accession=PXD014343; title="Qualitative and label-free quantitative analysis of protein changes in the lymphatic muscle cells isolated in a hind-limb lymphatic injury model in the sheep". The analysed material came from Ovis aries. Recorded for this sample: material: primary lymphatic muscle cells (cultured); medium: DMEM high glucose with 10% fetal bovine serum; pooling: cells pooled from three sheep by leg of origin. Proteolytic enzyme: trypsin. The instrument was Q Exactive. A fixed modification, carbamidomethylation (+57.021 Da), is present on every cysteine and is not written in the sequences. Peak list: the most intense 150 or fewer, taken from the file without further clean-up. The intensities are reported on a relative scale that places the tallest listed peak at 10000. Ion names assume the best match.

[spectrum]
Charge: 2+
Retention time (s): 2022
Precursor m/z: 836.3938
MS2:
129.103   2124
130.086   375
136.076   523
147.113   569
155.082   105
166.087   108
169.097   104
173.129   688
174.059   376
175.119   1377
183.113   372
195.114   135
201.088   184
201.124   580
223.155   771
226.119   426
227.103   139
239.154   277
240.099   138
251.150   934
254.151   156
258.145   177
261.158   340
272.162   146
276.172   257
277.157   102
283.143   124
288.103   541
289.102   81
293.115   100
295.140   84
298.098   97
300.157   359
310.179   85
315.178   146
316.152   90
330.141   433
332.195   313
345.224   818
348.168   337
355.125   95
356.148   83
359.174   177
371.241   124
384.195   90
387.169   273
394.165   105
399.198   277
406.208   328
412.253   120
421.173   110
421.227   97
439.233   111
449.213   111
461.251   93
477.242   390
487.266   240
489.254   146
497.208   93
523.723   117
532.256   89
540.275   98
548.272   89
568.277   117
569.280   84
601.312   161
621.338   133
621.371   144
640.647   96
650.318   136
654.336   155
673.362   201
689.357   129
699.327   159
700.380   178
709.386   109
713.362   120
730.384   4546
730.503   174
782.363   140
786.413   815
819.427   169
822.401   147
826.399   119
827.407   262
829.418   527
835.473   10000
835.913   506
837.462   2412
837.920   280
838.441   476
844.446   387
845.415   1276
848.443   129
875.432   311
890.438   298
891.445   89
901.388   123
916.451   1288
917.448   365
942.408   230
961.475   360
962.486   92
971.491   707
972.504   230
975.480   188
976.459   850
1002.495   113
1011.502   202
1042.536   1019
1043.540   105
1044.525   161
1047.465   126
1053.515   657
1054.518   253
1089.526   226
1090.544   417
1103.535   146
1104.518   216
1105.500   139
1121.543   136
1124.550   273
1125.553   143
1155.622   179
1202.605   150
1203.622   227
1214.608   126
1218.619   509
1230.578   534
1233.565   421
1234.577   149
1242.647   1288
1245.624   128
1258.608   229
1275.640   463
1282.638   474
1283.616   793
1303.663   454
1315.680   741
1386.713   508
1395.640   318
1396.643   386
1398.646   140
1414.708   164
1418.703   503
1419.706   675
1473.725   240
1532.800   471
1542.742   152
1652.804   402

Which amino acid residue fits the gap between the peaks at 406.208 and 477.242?
Here the gap is 71.034, a match for alanine (A) with its residue mass of 71.037.

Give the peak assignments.
175.119,y1 +R
406.208,y4 +GSS
477.242,y5 +A
673.362,y7 +PV
730.384,y8 +G
845.415,y9 +N(+0.98)
976.459,y10 +M
1104.518,y11 +Q
1233.565,y12 +E
1396.643,y13 +Y
276.172,b2 +KF
439.233,b3 +Y
568.277,b4 +E
942.408,b7 +QMN(+0.98)
713.362,y8-17
827.407,y9-18
421.227,b3-18
254.151,int(GPV)
421.173,int(YEQ)
136.076,Imm-Y
569.280,b4+i
1234.577,y12+i

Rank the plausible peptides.
KFYEQMN(+0.98)GPVAGSSR
Confidence: secure

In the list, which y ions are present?
y1, y4, y5, y7, y8, y9, y10, y11, y12 and y13.

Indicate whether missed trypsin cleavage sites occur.
The count is 1, after K1.

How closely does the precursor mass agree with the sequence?
The m/z calculates to 836.3934, so the error is +0.5 ppm.